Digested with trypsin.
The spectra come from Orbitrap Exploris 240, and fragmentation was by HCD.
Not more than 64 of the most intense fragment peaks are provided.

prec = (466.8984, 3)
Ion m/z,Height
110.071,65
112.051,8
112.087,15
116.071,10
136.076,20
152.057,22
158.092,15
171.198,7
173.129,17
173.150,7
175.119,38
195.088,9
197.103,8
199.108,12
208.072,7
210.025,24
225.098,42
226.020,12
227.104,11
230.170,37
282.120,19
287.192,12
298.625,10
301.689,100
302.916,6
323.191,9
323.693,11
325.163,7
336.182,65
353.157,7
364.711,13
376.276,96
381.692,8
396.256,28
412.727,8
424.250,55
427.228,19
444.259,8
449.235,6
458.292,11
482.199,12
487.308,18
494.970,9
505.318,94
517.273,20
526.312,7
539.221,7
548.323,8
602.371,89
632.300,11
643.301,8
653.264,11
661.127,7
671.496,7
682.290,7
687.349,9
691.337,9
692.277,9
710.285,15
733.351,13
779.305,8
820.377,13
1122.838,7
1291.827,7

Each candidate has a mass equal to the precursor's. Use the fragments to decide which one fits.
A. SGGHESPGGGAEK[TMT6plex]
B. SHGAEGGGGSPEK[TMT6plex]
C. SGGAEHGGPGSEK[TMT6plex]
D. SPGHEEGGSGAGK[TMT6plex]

B = SHGAEGGGGSPEK[TMT6plex].

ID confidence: 99%
Interpreted peaks:
110.071,Imm-H
195.088,internal HG
197.103,a2
199.108,internal PE-CO
225.098,b2
227.104,internal PE
230.170,tag ion
282.120,b3
298.625,b7²⁺
301.689,y3²⁺
325.163,a4
353.157,b4
364.711,y5-H2O²⁺
376.276,y1
482.199,b5
487.308,y2-H2O
505.318,y2
539.221,b6
602.371,y3
653.264,b8
682.290,a9
692.277,b9-H2O
710.285,b9
779.305,b10-H2O